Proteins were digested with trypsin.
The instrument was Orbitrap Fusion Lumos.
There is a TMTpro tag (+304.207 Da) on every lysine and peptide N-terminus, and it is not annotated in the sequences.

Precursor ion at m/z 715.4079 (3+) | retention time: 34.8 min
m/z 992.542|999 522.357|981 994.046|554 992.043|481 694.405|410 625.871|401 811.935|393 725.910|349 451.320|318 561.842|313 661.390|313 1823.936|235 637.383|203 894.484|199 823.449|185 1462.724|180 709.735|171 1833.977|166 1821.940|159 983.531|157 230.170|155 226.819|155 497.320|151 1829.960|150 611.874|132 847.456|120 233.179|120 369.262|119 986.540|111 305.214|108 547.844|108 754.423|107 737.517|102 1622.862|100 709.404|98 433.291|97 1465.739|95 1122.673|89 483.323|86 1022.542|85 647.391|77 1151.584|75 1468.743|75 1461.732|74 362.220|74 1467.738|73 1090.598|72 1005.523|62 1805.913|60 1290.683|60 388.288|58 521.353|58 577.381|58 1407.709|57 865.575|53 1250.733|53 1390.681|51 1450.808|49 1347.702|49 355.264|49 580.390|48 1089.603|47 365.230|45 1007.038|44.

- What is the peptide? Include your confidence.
  KQQEQAEGN[+0.9840]AK
Confidence: firm, 99%

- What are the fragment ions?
  - 522.357: y2
- 694.405: y4
- 625.871: b5^2
- 811.935: b9^2
- 725.910: b7^2
- 451.320: y1
- 561.842: b4^2
- 661.390: b6^2
- 637.383: y3
- 894.484: y6
- 823.449: y5
- 709.735: precursor-NH3^3
- 497.320: b3^2
- 847.456: b10^2
- 369.262: b1^2
- 305.214: intact tag
- 754.423: b8^2
- 737.517: b1
- 1622.862: b9
- 709.404: precursor-H2O^3
- 433.291: b2^2
- 1122.673: b4
- 1022.542: y7
- 1151.584: y8
- 1005.523: y7-NH3
- 1407.709: y10
- 865.575: b2
- 1250.733: b5
- 1390.681: y10-NH3
- 1450.808: b7